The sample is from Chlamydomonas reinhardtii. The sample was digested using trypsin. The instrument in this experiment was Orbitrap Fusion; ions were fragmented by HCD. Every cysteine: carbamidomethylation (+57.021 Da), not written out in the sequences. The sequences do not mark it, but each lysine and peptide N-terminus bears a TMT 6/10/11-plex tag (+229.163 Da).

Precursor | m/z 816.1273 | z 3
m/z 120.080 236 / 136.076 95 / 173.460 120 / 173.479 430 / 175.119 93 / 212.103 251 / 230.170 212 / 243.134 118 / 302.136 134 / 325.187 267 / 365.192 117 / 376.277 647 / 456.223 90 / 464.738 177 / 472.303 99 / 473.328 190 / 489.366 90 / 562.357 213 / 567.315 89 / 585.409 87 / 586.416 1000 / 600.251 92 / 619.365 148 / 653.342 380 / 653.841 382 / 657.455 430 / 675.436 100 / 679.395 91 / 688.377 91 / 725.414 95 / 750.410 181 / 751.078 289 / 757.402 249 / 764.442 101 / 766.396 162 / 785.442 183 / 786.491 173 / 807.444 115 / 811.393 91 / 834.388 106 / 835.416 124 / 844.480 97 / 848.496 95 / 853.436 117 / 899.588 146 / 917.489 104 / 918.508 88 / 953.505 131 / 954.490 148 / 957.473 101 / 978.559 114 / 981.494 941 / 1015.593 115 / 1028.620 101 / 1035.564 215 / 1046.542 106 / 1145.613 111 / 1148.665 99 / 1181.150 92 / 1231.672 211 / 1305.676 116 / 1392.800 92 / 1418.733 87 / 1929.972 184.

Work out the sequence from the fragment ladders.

Converting the precursor at m/z 816.1273 (3+) to neutral mass gives 2445.360 Da.

y series read C-terminus first; origin at water plus a proton (19.018):
y1 376.277: +357.259 = K(+229.16)
y2 489.366: +113.089 = L/I
y3 586.416: +97.050 = P
y4 657.455: +71.039 = A
y5 786.491: +129.036 = E
y6 899.588: +113.097 = L/I
y7 1028.620: +129.032 = E
From the last y ion up to MH+: 1417.75 = an unresolved gap

For the b series, read from the N-terminus and start from a proton (1.007):
b2 472.303: +471.296 = a mass that would fit E + L/I, after taking off the terminal +229.16
b3 619.365: +147.062 = F
b4 766.396: +147.031 = M(+15.99)
b5 853.436: +87.040 = S
b6 981.494: +128.058 = Q
b(n) 1305.676: +324.182 = an unresolved gap

From b 1305.676, y 1028.620 and the neutral mass: 113.08 = L/I

These singly charged ions give only part of the sequence: [471.296 Da]FM[+15.9949]SQ[324.182 Da]LELEAPLK. Each L may be isoleucine.

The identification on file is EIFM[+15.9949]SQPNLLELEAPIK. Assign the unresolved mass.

[+229.1629]-EI accounts for the 471.296 gap (calc. 471.290).
PNL accounts for the 324.182 gap (calc. 324.180).
Peptide mass: 2445.359 Da (calculated).

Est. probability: 0.99
Assignments:
586.416 → y3
981.494 → b6
376.277 → y1
657.455 → y4
325.187 → internal PNL
212.103 → internal PN
120.080 → F immonium
1035.564 → y16-H2O^2
562.357 → y8-H2O^2
230.170 → intact tag
786.491 → y5
766.396 → b4
619.365 → b3
899.588 → y6
953.505 → a6
835.416 → b5-H2O
243.134 → internal LE
853.436 → b5
1305.676 → b9
1028.620 → y7
472.303 → b2
489.366 → y2
567.315 → internal PNLLE
1418.733 → b10